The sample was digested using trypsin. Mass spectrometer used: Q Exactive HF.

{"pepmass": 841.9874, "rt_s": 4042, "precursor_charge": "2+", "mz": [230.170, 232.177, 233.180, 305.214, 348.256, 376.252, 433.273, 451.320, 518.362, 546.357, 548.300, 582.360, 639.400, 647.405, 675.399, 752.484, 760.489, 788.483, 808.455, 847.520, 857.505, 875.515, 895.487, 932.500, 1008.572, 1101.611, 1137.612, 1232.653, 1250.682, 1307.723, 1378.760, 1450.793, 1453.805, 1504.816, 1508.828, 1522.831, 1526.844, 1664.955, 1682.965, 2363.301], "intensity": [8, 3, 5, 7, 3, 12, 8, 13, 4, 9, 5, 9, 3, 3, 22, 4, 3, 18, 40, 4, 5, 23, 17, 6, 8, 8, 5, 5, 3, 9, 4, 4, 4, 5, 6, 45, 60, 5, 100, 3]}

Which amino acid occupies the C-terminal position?
K, that is, lysine.

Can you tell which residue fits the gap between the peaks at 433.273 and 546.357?
The residue mass of leucine or isoleucine (L/I) is 113.084, which matches the gap of 113.084.

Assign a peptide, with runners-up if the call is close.
* (tmtpro)-AGLELSPEMK(tmtpro): 99%

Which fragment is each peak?
305.214 -> whole tag | 348.256 -> a1 | 376.252 -> b1 | 433.273 -> b2 | 451.320 -> y1 | 518.362 -> a3 | 546.357 -> b3 | 582.360 -> y2 | 647.405 -> a4 | 675.399 -> b4 | 760.489 -> a5 | 788.483 -> b5 | 808.455 -> y4 | 847.520 -> a6 | 857.505 -> b6-18 | 875.515 -> b6 | 895.487 -> y5 | 1008.572 -> y6 | 1101.611 -> b8 | 1137.612 -> y7 | 1232.653 -> b9 | 1307.723 -> y9 | 1682.965 -> prec

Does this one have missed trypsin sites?
None were missed.

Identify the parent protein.
Calbindin (Calb1, P07171), residues 50 to 59.

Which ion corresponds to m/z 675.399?
Peak at m/z 675.399, assigned b4: the first 4 residues (AGLE), charge 1+.